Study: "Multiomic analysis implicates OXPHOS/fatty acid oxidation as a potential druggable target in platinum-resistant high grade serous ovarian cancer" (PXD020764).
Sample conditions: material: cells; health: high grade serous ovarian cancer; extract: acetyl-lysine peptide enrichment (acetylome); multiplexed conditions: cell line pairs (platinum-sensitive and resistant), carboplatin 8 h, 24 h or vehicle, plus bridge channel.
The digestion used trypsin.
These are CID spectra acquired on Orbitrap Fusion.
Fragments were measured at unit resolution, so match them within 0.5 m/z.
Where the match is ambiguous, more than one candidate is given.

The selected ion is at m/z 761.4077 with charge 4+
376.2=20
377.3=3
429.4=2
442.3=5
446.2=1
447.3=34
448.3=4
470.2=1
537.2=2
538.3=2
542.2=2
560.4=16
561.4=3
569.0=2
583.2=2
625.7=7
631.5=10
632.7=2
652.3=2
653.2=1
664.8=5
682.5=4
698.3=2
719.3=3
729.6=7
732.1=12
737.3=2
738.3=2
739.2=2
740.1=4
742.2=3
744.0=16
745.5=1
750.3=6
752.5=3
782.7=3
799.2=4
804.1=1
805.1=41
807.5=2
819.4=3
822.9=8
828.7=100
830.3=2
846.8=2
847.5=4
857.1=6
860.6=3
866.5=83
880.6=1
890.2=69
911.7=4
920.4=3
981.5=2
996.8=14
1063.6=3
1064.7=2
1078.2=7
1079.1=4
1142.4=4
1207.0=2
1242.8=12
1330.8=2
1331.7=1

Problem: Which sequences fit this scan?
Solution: [TMT6plex]-HHAAYVNNLNVTEEK[Acetyl]YQEALAK[TMT6plex] (99%)

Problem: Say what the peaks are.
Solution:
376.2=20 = y1
377.3=3 = y1 iso1
429.4=2 = unassigned
442.3=5 = unassigned
446.2=1 = unassigned
447.3=34 = y2
448.3=4 = y2 iso1
470.2=1 = unassigned
537.2=2 = unassigned
538.3=2 = unassigned
542.2=2 = unassigned
560.4=16 = y3
561.4=3 = y3 iso1
569.0=2 = unassigned
583.2=2 = unassigned
625.7=7 = unassigned
631.5=10 = y4
632.7=2 = unassigned
652.3=2 = unassigned
653.2=1 = unassigned
664.8=5 = unassigned
682.5=4 = b10²⁺
698.3=2 = unassigned
719.3=3 = unassigned
729.6=7 = unassigned
732.1=12 = b11²⁺
737.3=2 = unassigned
738.3=2 = unassigned
739.2=2 = unassigned
740.1=4 = unassigned
742.2=3 = unassigned
744.0=16 = unassigned
745.5=1 = unassigned
750.3=6 = unassigned
752.5=3 = unassigned
782.7=3 = unassigned
799.2=4 = unassigned
804.1=1 = unassigned
805.1=41 = b18³⁺
807.5=2 = unassigned
819.4=3 = unassigned
822.9=8 = unassigned
828.7=100 = b19³⁺
830.3=2 = unassigned
846.8=2 = unassigned
847.5=4 = unassigned
857.1=6 = unassigned
860.6=3 = unassigned
866.5=83 = b20³⁺
880.6=1 = unassigned
890.2=69 = b21³⁺
911.7=4 = b14²⁺
920.4=3 = unassigned
981.5=2 = unassigned
996.8=14 = b15²⁺
1063.6=3 = unassigned
1064.7=2 = unassigned
1078.2=7 = b16²⁺
1079.1=4 = unassigned
1142.4=4 = unassigned
1207.0=2 = unassigned
1242.8=12 = unassigned
1330.8=2 = unassigned
1331.7=1 = unassigned

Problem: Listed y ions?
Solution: y1, y2, y3 and y4.

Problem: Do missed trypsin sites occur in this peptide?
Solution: No site was missed.